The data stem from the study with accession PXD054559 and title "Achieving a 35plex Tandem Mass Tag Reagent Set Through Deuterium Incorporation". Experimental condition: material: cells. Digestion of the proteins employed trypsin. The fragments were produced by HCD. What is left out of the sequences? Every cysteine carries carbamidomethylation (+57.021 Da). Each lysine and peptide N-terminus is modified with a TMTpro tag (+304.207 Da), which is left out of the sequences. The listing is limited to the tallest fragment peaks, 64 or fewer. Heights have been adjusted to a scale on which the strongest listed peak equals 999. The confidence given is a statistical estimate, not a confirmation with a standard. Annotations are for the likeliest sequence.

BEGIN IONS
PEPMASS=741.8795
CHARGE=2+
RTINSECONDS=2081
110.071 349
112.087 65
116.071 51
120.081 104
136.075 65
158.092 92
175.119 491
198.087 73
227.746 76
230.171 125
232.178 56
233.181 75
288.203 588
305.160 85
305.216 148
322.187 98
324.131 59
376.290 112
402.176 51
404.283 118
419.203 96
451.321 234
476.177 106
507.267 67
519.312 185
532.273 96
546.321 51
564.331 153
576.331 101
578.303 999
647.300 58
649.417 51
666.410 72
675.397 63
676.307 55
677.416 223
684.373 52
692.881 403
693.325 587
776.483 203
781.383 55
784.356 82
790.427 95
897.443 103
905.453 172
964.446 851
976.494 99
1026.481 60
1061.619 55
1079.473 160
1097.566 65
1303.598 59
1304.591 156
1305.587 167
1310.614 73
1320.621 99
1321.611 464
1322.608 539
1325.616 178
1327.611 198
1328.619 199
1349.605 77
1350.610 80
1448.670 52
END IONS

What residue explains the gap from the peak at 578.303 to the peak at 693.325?
Between the peaks lies a gap of 115.022, matching aspartate (D), for which the residue mass is 115.027.

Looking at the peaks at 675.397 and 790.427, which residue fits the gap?
Observed 115.030, residue mass 115.027, matched to aspartate (D).

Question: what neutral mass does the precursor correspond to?
Evaluating 2 × (m/z − 1.00728) gives 1481.744 Da.

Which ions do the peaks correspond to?
m/z 175.119: y1
m/z 322.187: y2
m/z 507.267: y4
m/z 578.303: y5
m/z 693.325: y6
m/z 964.446: y9
m/z 1079.473: y10
m/z 404.283: b1
m/z 519.312: b2
m/z 576.331: b3
m/z 675.397: b4
m/z 790.427: b5
m/z 905.453: b6
m/z 976.494: b7
m/z 158.092: y1-NH3
m/z 305.160: y2-NH3
m/z 419.203: y3-NH3
m/z 676.307: y6-NH3
m/z 376.290: a1
m/z 112.087: R-NH3 immonium
m/z 120.081: F immonium
m/z 305.216: intact tag

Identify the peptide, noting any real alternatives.
1. VN[Deamidated]GVDDAANFR | high

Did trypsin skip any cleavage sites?
Zero.

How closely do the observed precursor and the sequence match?
Expected m/z 741.8790; deviation +0.6 ppm.

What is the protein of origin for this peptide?
Unconventional myosin-Ib (MYO1B, O43795), residues 242 to 252.

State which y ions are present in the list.
y1, y2, y4, y5, y6, y9 and y10.